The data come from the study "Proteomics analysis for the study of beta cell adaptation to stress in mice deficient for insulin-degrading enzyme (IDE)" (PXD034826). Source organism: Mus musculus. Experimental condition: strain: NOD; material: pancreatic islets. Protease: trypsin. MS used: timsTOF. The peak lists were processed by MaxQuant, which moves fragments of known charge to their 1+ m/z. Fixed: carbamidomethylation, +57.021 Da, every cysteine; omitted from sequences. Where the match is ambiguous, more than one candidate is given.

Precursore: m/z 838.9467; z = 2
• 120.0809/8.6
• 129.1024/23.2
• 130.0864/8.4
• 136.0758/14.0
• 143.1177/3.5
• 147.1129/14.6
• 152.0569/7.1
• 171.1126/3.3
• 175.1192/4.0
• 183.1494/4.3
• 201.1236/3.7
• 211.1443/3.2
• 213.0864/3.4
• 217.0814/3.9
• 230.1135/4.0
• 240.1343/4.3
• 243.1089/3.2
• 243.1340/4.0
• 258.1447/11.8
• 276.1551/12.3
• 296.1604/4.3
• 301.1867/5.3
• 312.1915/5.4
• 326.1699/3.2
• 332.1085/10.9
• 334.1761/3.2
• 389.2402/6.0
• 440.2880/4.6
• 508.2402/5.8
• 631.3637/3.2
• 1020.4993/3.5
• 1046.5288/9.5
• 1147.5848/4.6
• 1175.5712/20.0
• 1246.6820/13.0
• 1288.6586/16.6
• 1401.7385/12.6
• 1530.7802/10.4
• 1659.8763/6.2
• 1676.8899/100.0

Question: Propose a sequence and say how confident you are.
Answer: IGYLNDRVDELLEK
P(correct): 99%
Next best: none close

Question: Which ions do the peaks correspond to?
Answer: 147.1129 y1, 276.1551 y2, 389.2402 y3, 631.3637 y5, 171.1126 b2, 334.1761 b3, 1046.5288 b9, 1175.5712 b10, 1288.6586 b11, 1401.7385 b12, 1530.7802 b13, 129.1024 y1-H2O, 130.0864 y1-NH3, 258.1447 y2-H2O, 143.1177 a2, 1676.8899 precursor, 136.0758 Imm-Y